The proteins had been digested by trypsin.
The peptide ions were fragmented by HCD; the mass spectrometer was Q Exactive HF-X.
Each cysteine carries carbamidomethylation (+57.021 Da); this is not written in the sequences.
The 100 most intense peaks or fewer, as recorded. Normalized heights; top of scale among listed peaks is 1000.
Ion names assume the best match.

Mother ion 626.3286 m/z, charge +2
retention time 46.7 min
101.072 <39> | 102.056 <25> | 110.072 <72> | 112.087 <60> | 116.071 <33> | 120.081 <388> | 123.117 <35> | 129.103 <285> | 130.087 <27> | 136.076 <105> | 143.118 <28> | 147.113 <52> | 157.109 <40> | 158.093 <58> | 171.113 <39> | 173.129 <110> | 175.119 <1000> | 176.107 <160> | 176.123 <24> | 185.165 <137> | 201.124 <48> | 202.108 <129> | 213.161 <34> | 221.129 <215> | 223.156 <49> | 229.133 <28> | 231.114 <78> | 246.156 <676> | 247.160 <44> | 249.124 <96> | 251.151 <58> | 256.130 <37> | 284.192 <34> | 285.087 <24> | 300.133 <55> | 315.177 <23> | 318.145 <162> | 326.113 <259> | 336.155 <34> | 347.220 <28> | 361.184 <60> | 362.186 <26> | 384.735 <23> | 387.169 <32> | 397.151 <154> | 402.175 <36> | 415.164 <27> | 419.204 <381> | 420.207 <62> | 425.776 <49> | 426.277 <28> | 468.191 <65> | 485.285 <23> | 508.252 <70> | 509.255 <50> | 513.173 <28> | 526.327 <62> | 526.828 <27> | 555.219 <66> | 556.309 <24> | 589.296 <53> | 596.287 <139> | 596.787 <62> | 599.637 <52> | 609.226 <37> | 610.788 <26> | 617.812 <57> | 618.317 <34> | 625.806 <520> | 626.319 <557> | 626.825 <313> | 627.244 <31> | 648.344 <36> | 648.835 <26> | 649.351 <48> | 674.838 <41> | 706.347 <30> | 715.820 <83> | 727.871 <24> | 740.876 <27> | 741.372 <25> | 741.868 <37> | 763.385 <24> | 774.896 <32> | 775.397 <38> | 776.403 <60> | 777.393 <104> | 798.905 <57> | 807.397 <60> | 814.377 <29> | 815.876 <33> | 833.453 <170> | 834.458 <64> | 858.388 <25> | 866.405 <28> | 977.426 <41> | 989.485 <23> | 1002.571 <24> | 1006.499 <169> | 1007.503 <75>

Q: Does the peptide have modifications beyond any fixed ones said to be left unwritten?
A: Modifications to report: none.

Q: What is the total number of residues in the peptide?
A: 10 residues long.

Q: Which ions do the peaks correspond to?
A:
  175.119 y1 +R
  246.156 y2 +A
  361.184 y3 +D
  833.453 y7
  419.204 b3 +RFD
  315.177 b5++ +PI
  1006.499 b8 +YVD
  157.109 y1-H2O
  158.093 y1-NH3
  229.133 y2-NH3
  402.175 b3-NH3
  989.485 b8-NH3
  617.812 parent-NH3++
  112.087 immonium R-NH3
  120.081 immonium F
  136.076 immonium Y
  176.123 y1 isotope
  247.160 y2 isotope
  362.186 y3 isotope
  420.207 b3 isotope
  618.317 parent-NH3++ isotope
  834.458 y7 isotope
  1007.503 b8 isotope

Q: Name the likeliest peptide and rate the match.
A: RFDPIYVDAR [almost certain]

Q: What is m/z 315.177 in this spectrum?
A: The ion b5++ gives the peak at m/z 315.177; it corresponds to the first 5 residues (RFDPI), charge 2+.

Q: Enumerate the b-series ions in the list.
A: b3, b5 and b8.

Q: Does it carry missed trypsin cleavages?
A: The sequence shows 1: after R1.